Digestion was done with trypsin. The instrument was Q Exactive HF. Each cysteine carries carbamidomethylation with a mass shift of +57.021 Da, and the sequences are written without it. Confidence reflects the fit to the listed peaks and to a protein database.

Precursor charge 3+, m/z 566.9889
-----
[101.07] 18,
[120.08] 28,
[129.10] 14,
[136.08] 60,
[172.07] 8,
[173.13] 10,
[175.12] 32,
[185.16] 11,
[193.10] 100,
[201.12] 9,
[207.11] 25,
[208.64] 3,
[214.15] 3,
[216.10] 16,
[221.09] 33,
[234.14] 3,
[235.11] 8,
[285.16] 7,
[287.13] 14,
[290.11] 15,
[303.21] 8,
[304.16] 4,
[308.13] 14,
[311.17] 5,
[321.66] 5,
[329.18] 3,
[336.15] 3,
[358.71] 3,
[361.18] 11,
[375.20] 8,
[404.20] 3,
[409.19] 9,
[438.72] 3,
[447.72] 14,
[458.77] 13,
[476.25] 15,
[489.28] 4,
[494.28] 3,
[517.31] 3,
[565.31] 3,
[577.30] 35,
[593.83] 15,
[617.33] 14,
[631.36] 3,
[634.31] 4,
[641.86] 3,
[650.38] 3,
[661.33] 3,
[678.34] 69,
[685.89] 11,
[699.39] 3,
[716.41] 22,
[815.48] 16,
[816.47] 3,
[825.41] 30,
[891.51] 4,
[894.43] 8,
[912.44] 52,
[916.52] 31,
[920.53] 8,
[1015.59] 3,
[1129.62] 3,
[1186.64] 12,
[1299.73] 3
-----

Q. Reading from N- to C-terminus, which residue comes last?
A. Arginine, written R.

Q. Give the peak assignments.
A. 101.07 Q immonium, 173.13 a2+, 175.12 y1+, 201.12 b2+, 285.16 int. LGN, 287.13 y2-NH3+, 304.16 y2+, 311.17 b3-H2O+, 329.18 b3+, 358.71 y6++, 361.18 y3+, 458.77 y8++, 489.28 y4+, 565.31 y10++, 593.83 y11++, 617.33 y5+, 641.86 y12-NH3++, 650.38 y12++, 685.89 y13++, 716.41 y6+, 815.48 y7+, 916.52 y8+, 1015.59 y9+, 1129.62 y10+, 1186.64 y11+, 1299.73 y12+

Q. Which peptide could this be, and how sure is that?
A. LSQALGNVTVVQKGER
Chance of being right: 0.99
Further peaks fit a co-eluting peptide: GYSFTTTAER, charge 2, m/z 566.77; its peaks: 221.09 b2+, 308.13 b3+, 375.20 y3+, 476.25 y4+, 577.30 y5+, 678.34 y6+, 825.41 y7+, 912.44 y8+